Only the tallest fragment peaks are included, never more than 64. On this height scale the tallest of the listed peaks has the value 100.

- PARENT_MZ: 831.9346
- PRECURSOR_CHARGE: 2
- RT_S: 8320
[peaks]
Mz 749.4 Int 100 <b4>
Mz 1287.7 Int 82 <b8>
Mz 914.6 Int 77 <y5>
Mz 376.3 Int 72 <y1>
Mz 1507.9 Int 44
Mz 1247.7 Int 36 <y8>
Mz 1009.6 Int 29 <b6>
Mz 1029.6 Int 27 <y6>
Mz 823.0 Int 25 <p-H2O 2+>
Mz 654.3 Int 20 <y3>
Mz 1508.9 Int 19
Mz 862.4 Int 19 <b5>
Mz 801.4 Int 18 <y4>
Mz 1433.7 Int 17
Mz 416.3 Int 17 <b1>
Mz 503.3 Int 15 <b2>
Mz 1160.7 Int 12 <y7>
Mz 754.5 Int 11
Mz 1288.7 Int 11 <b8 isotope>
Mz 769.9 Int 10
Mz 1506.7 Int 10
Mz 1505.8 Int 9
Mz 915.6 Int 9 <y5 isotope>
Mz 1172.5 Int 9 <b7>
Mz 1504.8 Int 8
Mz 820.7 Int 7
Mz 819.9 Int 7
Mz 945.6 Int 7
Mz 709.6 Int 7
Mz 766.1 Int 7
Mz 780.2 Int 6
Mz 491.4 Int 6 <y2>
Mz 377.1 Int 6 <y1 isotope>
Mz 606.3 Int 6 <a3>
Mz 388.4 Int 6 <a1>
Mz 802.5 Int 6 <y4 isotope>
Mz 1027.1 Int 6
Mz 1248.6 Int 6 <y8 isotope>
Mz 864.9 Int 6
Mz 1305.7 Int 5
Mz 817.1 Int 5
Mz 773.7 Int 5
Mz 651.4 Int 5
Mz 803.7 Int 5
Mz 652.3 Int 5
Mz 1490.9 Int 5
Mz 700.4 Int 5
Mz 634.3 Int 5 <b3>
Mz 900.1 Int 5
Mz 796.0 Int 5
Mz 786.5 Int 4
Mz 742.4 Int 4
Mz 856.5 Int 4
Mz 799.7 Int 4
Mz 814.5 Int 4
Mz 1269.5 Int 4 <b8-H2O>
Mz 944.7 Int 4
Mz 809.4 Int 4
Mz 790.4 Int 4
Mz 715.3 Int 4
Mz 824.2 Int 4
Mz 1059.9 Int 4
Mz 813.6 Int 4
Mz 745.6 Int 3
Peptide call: (tmt)-WSMDLFYDK(tmt) (very high, 99%)
Modified residues: a TMT 6/10/11-plex tag on the N-terminus and a TMT 6/10/11-plex tag on K9 | Theoretical neutral mass: 1661.8529 Da | Precursor mass error: +1.0 ppm | Matched intensity: 69% | Cleavages seen: 8 of 8 | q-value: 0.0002 | Measured neutral mass: 1661.855 Da

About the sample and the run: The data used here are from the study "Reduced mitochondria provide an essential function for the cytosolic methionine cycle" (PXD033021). Sample species: Paratrimastix pyriformis. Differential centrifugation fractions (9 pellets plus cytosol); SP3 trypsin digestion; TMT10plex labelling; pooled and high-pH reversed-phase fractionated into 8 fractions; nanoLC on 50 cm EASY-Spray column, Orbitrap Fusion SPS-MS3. Conditions of this sample: material: cells; tmt channels: differential centrifugation subcellular fractions (LOPIT). Digestion protease: trypsin. Precursors were fragmented using CID; instrument: Orbitrap Fusion. The fragment scans are low resolution (about ±0.5 m/z).